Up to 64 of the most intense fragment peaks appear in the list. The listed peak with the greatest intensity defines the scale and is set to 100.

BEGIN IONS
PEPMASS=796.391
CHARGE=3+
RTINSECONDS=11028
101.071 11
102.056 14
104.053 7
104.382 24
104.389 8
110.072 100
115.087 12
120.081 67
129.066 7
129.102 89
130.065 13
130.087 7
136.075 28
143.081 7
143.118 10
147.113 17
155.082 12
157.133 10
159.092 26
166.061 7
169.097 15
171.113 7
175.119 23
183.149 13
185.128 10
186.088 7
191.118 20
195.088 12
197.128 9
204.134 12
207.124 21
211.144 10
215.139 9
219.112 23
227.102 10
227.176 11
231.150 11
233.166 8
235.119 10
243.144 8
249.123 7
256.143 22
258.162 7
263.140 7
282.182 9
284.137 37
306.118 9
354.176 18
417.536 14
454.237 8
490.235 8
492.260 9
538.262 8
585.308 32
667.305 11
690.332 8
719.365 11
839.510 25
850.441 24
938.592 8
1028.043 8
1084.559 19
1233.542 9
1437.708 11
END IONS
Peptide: KFFDEPWPAGQPHPLADLGHGA - 90%
PTMs: none
Elemental formula: C112H155N29O30
Theoretical neutral mass: 2386.1495 Da
Matched intensity: 37%
Backbone bonds with an ion: 7 of 21
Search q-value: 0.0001
Protein match: 3-hydroxyisobutyryl-CoA hydrolase (BB2631, A0A0H3LVT2)
Location: 369-390
Neutral mass: 2386.151 Da
Residues whose order the peaks leave open: K1-D4, P6-W7, P8-Q11, P12-H13, P14-D17, L18-G19, H20-A22
Fragment ions:
mz,ion
101.071,Q immonium
102.056,E immonium
110.072,H immonium
120.081,F immonium
129.066,y(2)-H2O
159.092,W immonium
258.162,b(2)-H2O
282.182,int PLA
284.137,y(3)
354.176,int PAGQ
454.237,y(5)
538.262,b(4)
667.305,b(5)
719.365,y(15)++
850.441,y(9)
1084.559,y(11)
1437.708,y(15)

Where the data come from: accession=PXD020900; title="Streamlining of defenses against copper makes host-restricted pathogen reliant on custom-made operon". Sampled organism(s): Bordetella bronchiseptica. Sample conditions: material: cells; medium: Stainer-Scholte medium. Proteins were subjected to digestion with trypsin. The mass spectrometer was Q Exactive.